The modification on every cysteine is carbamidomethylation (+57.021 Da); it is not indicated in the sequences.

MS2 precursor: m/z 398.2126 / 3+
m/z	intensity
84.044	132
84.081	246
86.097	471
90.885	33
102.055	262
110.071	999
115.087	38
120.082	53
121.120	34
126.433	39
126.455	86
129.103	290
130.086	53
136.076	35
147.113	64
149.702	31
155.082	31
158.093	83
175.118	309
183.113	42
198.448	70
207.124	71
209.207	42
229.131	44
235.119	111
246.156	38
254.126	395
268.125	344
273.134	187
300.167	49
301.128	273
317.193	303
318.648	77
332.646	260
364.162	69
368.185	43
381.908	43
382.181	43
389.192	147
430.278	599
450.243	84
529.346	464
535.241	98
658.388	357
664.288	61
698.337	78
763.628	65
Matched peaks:
mz,ion
175.118,y1
246.156,y2
317.193,y3
430.278,y4
529.346,y5
658.388,y6
301.128,b2
535.241,b4
268.125,b4++
664.288,b5
332.646,b5++
382.181,b6++
158.093,y1-NH3
229.131,y2-NH3
300.167,y3-NH3
273.134,a2
207.124,internal-PH-CO
235.119,internal-PH
364.162,internal-PHE
84.044,immonium E-H2O
86.097,immonium L/I
102.055,immonium E
110.071,immonium H
136.076,immonium Y
Putative peptide: HYPHEVIAAR [very strong]
Mods: none
Elemental formula: C54H81N17O14
Calculated mass: 1191.6149 Da
Explained intensity: 73%
Bonds covered: 7 of 9
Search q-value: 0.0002
From protein: glutamine--fructose-6-phosphate transaminase (isomerizing) (SMACR_00314, A0A8S9A5X9)
Protein positions: 183-192
Protein's organism: Sordaria macrospora
Peptide ends: one end was not made by the enzyme
Order taken from the database: H1-Y2, P3-H4

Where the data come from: Taxonomy: Sordaria macrospora. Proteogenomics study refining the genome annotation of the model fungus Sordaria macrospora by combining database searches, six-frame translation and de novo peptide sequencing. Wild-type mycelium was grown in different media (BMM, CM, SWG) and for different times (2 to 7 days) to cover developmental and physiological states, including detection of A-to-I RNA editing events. Sample conditions: strain: R19027 (wild type); genotype: wild type; genome: PRJNA391581; material: mycelium; time: 7 days; medium: BMM liquid medium; method: trypsin digestion, pH 8. The protein sample was treated with trypsin for digestion.